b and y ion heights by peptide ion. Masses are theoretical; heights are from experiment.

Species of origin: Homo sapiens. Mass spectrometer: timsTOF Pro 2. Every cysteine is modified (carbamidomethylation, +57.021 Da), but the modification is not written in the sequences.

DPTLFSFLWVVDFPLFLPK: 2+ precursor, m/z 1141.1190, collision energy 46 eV
[
314.135   100 "b3+"
357.250   52 "y3+"
427.219   57 "b4+"
574.287   52 "b5+"
661.319   24 "b6+"
714.455   60 "y6+"
808.388   48 "b7+"
921.472   60 "b8+"
976.550   52 "y8+"
1107.551   24 "b9+"
]

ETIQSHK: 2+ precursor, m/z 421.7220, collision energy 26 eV
[
284.172   44 "y2+"
371.204   76 "y3+"
499.262   100 "y4+"
612.346   78 "y5+"
696.331   29 "b6+"
713.394   32 "y6+"
]

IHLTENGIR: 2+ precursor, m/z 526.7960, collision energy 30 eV
[
251.150   52 "b2+"
288.203   12 "y2+"
345.224   6 "y3+"
364.234   20 "b3+"
459.267   7 "y4+"
465.282   3 "b4+"
588.310   24 "y5+"
594.325   3 "b5+"
689.358   100 "y6+"
708.367   3 "b6+"
765.389   5 "b7+"
802.442   99 "y7+"
878.473   10 "b8+"
939.501   12 "y8+"
]

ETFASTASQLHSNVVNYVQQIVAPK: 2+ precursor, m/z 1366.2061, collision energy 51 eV
[
244.166   100 "y2+"
315.203   28 "y3+"
414.271   29 "y4+"
449.203   12 "b4+"
527.355   27 "y5+"
536.235   40 "b5+"
655.414   12 "y6+"
783.472   29 "y7+"
1260.585   11 "b12+"
]

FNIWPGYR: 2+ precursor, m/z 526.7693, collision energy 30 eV
[
262.119   32 "b2+"
338.182   10 "y2+"
375.203   19 "b3+"
395.204   14 "y3+"
492.257   100 "y4+"
561.282   11 "b4+"
678.336   30 "y5+"
791.420   24 "y6+"
905.463   4 "y7+"
]

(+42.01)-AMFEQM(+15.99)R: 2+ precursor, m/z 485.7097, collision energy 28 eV
[
245.095   7 "b2+"
322.154   12 "y2+"
392.164   8 "b3+"
450.213   72 "y3+"
521.206   14 "b4+"
579.255   62 "y4+"
726.324   100 "y5+"
857.364   6 "y6+"
]

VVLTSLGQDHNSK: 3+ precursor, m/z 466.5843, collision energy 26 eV
[
348.188   54 "y3+"
393.180   44 "y7++"
449.723   72 "y8++"
493.239   100 "y9++"
543.762   57 "y10++"
600.274   15 "y5+"
600.304   59 "y11++"
728.332   11 "y6+"
785.354   31 "y7+"
985.470   36 "y9+"
1086.517   11 "y10+"
]

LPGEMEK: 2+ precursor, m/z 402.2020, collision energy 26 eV
[
211.144   13 "b2+"
276.155   45 "y2+"
407.196   33 "y3+"
536.238   38 "y4+"
593.260   100 "y5+"
690.313   73 "y6+"
]